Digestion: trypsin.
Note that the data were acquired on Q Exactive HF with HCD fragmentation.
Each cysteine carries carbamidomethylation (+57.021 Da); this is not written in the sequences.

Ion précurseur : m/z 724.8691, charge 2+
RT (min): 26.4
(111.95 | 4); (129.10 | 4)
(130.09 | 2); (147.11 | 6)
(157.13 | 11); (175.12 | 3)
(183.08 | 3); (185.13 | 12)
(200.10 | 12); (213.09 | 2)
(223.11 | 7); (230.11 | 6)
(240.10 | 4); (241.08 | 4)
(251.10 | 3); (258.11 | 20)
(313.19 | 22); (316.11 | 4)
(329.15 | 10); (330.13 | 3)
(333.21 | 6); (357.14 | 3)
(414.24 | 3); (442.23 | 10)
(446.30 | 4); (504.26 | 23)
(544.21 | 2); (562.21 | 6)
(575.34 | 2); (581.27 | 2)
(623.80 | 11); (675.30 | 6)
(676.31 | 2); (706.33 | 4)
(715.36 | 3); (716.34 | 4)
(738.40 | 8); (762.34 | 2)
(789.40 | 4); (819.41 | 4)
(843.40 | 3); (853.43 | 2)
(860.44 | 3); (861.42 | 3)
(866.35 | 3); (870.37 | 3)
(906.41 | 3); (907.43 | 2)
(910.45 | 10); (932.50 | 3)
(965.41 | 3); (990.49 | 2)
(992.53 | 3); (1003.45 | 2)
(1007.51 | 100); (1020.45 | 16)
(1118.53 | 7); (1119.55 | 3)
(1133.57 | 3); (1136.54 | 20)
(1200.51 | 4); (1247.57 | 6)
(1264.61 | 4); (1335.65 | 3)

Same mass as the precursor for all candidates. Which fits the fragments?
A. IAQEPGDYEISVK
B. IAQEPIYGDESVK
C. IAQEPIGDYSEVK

Final answer: A, IAQEPGDYEISVK.

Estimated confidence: 0.99
Identified fragments:
ion	m/z
y1-H2O+	129.10
y1-NH3+	130.09
y1+	147.11
a2+	157.13
b2+	185.13
int AQ	200.10
int QE-CO	230.11
int QE-H2O	240.10
int QE	258.11
b3+	313.19
int AQE	329.15
y3+	333.21
a4+	414.24
b4+	442.23
y4+	446.30
y9++	504.26
int PGDYE	562.21
y5+	575.34
y11-H2O++	623.80
int PGDYEI	675.30
y6+	738.40
y7+	853.43
y8+	910.45
y9-NH3+	990.49
y9+	1007.51
y10-H2O+	1118.53
y10+	1136.54
y11-NH3+	1247.57
y11+	1264.61
y12+	1335.65